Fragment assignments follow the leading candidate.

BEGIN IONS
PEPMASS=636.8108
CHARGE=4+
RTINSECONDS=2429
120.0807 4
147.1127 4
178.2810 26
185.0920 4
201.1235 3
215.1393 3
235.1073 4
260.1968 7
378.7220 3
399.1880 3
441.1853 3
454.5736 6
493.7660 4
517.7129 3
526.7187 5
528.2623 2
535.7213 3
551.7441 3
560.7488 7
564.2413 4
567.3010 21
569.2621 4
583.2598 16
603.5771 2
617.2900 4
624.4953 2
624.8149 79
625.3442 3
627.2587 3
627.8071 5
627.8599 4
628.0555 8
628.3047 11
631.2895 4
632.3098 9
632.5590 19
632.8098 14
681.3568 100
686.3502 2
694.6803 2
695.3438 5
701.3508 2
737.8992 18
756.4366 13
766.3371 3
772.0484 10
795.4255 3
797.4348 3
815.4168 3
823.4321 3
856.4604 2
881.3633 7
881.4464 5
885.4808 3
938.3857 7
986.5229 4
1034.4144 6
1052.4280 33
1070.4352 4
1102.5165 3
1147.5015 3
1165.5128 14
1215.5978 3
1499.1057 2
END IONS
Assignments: 120.0807 immonium F, 147.1127 y1, 260.1968 y2, 378.7220 y6++, 441.1853 b8-H2O++, 454.5736 y11+++, 493.7660 y8++, 526.7187 b10-H2O++, 535.7213 b10++, 564.2413 b5-H2O, 567.3010 y9++, 583.2598 b11-H2O++, 624.8149 y10++, 632.3098 p-H2O++++, 632.5590 p-NH3++++, 632.8098 p-NH3++++ 13C, 681.3568 y11++, 737.8992 y12++, 756.4366 y6, 766.3371 b7-H2O, 772.0484 y20+++, 823.4321 y14++, 881.3633 b8-H2O, 885.4808 y7, 938.3857 b9-H2O, 986.5229 y8, 1052.4280 b10-H2O, 1070.4352 b10, 1165.5128 b11-H2O
Leading candidate: ETDVHTTDGNILDFTEPNRELK
ID confidence: 0.99
Explained intensity: 73%; Cleavages seen: 11 of 21; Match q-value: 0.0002; Protein: Uncharacterized protein YjcH (yjcH, O31630); Protein positions: 183-204; Organism: Bacillus subtilis

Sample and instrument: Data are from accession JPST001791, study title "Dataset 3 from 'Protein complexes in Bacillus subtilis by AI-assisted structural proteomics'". The sample originates from Bacillus subtilis subsp. subtilis str. 168. Conditions of this sample: strain: 168; material: cells, soluble proteome; treatment: in-cell crosslinking with DSSO; extract: crosslinked peptides enriched by cation exchange and size exclusion chromatography. The peptides come from proteins digested with trypsin. The data come from Orbitrap Fusion Lumos.